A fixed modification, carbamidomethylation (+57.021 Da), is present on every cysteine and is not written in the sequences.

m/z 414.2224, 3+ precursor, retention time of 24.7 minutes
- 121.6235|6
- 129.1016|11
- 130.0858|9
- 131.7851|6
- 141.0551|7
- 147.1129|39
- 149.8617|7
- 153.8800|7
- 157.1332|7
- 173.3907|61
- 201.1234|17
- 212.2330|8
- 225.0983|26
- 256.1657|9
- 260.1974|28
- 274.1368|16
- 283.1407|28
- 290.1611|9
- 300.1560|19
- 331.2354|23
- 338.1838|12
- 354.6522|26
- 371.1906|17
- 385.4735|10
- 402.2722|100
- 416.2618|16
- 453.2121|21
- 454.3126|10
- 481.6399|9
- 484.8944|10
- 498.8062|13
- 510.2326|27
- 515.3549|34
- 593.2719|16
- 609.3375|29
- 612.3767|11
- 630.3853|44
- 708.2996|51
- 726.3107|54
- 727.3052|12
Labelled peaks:
147.1129,y1 +K
260.1974,y2 +I
331.2354,y3 +A
402.2722,y4 +A
515.3549,y5 +I
630.3853,y6 +D
225.0983,b2 +HS
338.1838,b3 +L
453.2121,b4 +D
510.2326,b5 +G
726.3107,b7 +TD
129.1016,y1-18
130.0858,y1-17
612.3767,y6-18
593.2719,b6-18
708.2996,b7-18
354.6522,b7-18^2+
201.1234,int(SL)
256.1657,int(IAA)
300.1560,int(DIA)
Top candidate: HSLDGTDIAAIK, 0.99
Modifications: none
Chemical formula: C53H89N15O19
Theoretical neutral mass: 1239.6459 Da
Intensity explained: 67%
Bonds covered: 10 of 11
From protein: Chaperone protein DnaK (dnaK, A0A0D8FY77)
Residues: 546-557
Species: Ferrimicrobium acidiphilum
Measured neutral mass: 1239.645 Da
Order not fixed by the main ion series: H1-S2

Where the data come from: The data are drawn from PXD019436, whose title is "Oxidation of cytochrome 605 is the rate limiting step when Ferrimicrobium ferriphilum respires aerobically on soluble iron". The sample comes from Ferrimicrobium acidiphilum DSM 19497. Conditions of this sample: run type: fraction series; strain: DSM 19497; material: cells; fraction: basic reverse phase fraction 06. Proteins were cut into peptides with trypsin. Fragment spectra were generated by HCD and measured on Orbitrap Fusion.